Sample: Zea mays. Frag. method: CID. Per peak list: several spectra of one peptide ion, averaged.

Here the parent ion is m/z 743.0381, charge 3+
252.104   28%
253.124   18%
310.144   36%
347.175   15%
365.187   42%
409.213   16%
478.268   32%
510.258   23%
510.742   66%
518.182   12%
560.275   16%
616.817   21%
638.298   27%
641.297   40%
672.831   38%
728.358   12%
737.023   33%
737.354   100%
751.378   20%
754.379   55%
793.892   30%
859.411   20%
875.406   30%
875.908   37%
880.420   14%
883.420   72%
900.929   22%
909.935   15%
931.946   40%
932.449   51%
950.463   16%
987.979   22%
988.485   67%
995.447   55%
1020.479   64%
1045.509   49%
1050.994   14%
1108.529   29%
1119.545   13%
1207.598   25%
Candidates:
1) HNIIC(+57.02)IEDLVHEIMTVGPH | 99%
Modifications: carbamidomethylation on C5; Chemical formula: C97H155N27O29S2; Intensity explained: 98%; Bond coverage: 17 of 18; Order not fixed by the main ion series: P18-H19
Assigned peaks:
b2 252.104
y2 253.124
y3 310.144
b3-H2O 347.175
b3 365.187
y4 409.213
b4 478.268
y5 510.258
y9^2+ 510.742
internal C(+57.02)IED 518.182
y10^2+ 560.275
y11^2+ 616.817
b5 638.298
y6 641.297
b11^2+ 672.831
p-H2O^3+ 737.023
b12^2+ 737.354
b6 751.378
y7 754.379
b13^2+ 793.892
b14^2+ 859.411
y15^2+ 875.406
y15^2+ 13C 875.908
b7 880.420
y8 883.420
b15-H2O^2+ 900.929
b15^2+ 909.935
y16^2+ 931.946
y16^2+ 13C 932.449
b16-H2O^2+ 950.463
b17^2+ 987.979
y17^2+ 988.485
b8 995.447
y9 1020.479
y18^2+ 1045.509
b9 1108.529
y10 1119.545
b10 1207.598